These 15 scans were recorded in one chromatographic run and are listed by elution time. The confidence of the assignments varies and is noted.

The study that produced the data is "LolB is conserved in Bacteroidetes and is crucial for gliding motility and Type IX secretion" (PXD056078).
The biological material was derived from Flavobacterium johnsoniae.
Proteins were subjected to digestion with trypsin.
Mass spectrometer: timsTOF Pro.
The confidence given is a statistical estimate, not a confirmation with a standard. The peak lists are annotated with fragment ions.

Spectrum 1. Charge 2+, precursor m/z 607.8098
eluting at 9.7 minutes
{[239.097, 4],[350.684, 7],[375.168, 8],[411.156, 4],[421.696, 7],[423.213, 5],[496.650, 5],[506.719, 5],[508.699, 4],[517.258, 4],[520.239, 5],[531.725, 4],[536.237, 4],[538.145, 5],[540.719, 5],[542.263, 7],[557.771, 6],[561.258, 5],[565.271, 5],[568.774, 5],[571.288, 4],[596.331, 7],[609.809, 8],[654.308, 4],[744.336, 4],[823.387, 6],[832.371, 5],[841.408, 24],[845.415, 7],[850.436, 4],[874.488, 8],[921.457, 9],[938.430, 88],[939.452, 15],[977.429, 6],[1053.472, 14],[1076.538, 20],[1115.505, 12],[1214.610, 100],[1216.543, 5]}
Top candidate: unidentified

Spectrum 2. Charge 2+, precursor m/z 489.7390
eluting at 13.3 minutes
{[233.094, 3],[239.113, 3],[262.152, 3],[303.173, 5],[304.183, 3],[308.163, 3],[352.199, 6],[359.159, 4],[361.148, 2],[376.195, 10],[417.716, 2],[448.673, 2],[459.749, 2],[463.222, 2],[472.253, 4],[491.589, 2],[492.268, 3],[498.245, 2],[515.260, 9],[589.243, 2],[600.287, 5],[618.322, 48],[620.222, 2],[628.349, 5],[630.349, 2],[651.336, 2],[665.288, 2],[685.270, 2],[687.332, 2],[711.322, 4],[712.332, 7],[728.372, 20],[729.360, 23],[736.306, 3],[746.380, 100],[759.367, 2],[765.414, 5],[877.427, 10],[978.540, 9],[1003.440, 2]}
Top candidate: no confident match

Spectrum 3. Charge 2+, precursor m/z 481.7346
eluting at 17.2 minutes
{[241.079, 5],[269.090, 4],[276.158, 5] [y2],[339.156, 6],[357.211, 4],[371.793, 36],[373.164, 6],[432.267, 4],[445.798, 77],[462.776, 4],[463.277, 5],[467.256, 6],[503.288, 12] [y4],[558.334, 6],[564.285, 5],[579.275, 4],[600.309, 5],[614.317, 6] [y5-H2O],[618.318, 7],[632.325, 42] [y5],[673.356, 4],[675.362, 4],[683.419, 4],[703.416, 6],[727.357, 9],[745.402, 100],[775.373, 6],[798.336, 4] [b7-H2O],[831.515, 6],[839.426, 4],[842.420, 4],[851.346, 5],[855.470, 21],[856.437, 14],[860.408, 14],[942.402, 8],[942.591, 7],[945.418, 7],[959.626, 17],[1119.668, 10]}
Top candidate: NTDEAREK, 0.50; another sequence or form, 0.50

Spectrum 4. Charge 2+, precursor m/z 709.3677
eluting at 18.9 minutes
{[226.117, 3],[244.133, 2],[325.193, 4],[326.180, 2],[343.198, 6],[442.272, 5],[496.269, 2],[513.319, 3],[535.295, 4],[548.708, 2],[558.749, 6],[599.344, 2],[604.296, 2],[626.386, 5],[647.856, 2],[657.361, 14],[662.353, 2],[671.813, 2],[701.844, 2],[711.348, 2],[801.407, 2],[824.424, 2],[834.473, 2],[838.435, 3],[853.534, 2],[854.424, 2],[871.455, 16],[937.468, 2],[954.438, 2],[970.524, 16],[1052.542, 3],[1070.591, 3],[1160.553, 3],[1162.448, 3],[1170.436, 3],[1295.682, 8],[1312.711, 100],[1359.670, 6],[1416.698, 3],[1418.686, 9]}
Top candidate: no reliable match

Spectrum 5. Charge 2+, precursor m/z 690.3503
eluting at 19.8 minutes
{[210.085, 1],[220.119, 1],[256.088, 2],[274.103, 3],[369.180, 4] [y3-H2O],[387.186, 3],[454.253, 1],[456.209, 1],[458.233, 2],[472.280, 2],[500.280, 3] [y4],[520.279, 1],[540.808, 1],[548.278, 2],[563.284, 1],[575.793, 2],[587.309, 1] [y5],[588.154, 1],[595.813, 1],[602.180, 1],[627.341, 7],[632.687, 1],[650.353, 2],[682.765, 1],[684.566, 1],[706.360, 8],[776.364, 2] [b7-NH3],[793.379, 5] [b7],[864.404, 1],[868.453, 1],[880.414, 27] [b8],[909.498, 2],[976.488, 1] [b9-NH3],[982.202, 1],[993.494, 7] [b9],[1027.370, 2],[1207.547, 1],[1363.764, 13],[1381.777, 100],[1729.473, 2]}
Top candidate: KAMVAYESIPDR, 0.35; NGTLISSGTGQTSR at M+1, 0.35; another sequence or form, 0.30

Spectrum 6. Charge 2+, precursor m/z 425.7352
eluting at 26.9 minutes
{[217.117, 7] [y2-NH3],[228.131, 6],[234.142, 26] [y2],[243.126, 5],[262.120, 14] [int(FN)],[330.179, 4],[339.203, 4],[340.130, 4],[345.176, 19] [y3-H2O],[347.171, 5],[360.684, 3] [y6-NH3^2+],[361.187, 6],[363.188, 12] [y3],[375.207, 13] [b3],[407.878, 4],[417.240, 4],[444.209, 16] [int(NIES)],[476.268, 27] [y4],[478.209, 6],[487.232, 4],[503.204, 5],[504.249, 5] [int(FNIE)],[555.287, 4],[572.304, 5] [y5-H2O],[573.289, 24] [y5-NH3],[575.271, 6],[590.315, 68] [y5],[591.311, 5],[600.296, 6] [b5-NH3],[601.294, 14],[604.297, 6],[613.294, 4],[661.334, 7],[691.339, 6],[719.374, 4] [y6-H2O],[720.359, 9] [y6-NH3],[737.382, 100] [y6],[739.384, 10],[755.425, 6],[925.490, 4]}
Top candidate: IFNIESK, 0.95

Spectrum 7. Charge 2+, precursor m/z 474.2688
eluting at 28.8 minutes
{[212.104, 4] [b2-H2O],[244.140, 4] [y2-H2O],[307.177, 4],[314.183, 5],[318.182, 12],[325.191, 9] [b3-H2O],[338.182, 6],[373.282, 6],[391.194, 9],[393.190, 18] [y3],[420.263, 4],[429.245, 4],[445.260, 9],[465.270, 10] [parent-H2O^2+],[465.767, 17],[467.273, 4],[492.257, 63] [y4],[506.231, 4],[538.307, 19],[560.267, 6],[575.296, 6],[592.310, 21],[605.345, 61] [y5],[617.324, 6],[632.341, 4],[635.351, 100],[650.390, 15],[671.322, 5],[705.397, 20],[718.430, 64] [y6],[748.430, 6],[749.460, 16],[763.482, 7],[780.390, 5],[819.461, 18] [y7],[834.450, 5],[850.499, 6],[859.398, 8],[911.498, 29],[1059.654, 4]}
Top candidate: QTLIVMSR, 0.95

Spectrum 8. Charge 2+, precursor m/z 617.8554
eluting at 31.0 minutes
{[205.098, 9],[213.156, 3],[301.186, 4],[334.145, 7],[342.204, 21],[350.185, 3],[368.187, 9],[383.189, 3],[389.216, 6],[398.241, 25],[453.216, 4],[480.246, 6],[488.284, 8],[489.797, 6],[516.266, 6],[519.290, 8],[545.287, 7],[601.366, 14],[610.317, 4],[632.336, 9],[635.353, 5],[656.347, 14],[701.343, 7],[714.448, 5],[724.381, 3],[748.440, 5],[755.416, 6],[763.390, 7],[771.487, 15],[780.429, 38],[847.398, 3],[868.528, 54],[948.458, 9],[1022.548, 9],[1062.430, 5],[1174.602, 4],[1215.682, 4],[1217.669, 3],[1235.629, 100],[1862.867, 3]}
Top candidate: unassigned

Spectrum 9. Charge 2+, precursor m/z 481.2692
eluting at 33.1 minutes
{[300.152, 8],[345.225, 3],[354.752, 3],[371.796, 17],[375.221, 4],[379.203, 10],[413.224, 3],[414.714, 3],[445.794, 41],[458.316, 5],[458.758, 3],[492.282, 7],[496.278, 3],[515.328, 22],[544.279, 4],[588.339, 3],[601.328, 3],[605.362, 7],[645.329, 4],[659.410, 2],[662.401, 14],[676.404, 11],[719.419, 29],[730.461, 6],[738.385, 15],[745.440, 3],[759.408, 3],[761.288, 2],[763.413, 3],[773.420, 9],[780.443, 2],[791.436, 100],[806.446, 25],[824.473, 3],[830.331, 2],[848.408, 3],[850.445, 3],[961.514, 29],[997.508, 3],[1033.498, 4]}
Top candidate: unknown

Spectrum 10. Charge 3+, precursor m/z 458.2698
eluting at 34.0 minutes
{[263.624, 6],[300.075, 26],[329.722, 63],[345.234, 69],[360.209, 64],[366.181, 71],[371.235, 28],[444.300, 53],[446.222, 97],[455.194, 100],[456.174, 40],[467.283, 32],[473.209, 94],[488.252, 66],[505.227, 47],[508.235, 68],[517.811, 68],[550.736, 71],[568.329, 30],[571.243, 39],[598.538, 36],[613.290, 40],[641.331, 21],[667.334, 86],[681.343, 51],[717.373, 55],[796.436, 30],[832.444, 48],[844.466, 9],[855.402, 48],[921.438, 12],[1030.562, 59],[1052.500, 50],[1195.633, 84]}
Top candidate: no reliable match

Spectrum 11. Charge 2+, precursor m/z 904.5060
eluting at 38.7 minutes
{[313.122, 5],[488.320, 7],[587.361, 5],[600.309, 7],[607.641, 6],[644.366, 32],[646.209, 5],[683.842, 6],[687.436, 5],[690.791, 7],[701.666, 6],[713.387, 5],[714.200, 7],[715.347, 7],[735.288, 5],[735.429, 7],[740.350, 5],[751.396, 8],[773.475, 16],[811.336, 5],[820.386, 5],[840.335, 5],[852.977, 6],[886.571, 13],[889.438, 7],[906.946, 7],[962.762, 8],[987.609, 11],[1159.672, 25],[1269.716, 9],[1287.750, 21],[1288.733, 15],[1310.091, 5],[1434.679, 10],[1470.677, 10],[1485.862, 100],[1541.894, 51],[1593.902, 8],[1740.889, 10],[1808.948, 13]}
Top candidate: none found

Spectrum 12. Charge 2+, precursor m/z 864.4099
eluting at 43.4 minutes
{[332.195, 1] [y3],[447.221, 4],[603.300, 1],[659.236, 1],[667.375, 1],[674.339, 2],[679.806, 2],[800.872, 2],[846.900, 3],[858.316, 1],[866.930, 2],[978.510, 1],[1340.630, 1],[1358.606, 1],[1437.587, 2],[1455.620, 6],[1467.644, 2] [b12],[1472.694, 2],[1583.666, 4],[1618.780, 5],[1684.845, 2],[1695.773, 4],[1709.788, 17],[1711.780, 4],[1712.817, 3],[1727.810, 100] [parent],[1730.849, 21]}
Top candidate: (-17.03)-QEVSYEKYEKEANK, 0.50; another sequence or form, 0.50

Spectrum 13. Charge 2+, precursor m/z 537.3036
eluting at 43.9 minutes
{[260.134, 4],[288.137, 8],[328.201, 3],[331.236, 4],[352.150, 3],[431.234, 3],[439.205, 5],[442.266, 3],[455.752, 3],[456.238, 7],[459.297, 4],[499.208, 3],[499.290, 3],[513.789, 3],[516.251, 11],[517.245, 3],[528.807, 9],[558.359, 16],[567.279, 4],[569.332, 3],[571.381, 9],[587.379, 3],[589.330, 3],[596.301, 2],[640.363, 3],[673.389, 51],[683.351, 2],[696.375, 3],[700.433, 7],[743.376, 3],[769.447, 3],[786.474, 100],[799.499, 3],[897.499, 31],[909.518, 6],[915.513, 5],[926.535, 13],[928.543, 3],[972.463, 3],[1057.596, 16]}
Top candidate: unidentified

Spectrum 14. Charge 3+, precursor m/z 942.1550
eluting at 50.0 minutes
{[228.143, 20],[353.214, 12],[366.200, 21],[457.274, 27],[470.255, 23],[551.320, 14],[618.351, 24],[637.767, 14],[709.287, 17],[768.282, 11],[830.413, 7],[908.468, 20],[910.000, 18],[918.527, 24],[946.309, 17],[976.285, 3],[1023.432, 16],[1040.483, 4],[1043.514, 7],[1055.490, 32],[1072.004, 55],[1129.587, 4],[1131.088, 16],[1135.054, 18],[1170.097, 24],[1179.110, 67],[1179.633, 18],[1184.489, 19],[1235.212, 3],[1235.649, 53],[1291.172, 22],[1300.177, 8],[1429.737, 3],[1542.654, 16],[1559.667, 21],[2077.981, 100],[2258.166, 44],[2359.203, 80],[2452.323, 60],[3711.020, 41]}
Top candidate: none found

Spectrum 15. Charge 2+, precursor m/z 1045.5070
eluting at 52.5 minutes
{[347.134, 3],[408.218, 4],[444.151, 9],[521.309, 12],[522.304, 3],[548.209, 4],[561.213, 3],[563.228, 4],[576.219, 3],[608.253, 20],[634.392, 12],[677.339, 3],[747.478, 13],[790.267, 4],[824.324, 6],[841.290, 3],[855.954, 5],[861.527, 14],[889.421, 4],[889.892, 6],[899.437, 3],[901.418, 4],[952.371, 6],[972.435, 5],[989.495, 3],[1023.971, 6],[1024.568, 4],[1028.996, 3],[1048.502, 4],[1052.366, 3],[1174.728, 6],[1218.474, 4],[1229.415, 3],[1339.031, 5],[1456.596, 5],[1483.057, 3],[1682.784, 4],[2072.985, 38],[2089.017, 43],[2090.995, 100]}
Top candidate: no reliable match